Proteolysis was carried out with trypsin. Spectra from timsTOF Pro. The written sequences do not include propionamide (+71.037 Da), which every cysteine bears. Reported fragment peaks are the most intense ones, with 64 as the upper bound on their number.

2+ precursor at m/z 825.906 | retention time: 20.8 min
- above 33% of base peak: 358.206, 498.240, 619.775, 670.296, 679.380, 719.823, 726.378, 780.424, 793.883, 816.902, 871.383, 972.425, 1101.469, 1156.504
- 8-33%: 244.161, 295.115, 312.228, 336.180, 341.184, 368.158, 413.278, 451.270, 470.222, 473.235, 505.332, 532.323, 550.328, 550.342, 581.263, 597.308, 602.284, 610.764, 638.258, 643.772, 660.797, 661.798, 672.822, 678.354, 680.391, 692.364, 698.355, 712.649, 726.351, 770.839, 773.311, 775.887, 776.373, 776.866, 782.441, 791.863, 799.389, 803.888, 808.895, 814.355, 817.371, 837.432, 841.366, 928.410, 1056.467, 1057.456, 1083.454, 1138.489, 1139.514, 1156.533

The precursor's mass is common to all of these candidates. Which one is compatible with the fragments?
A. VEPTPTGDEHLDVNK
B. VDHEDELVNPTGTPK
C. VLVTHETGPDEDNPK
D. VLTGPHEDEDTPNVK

C.

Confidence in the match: very strong
Explained peaks: 244.161 [y2] | 312.228 [b3] | 341.184 [y3-NH3] | 358.206 [y3] | 368.158 [int(THE)] | 413.278 [b4] | 451.270 [int(LVTH)] | 473.235 [y4] | 532.323 [b5-H2O] | 550.328 [b5] | 602.284 [y5] | 610.764 [y11-H2O 2+] | 619.775 [y11 2+] | 670.296 [y12 2+] | 679.380 [b6] | 719.823 [y13 2+] | 776.373 [y14 2+] | 780.424 [b7] | 814.355 [y7] | 816.902 [precursor-H2O 2+] | 837.432 [b8] | 871.383 [y8] | 972.425 [y9] | 1083.454 [y10-H2O] | 1101.469 [y10]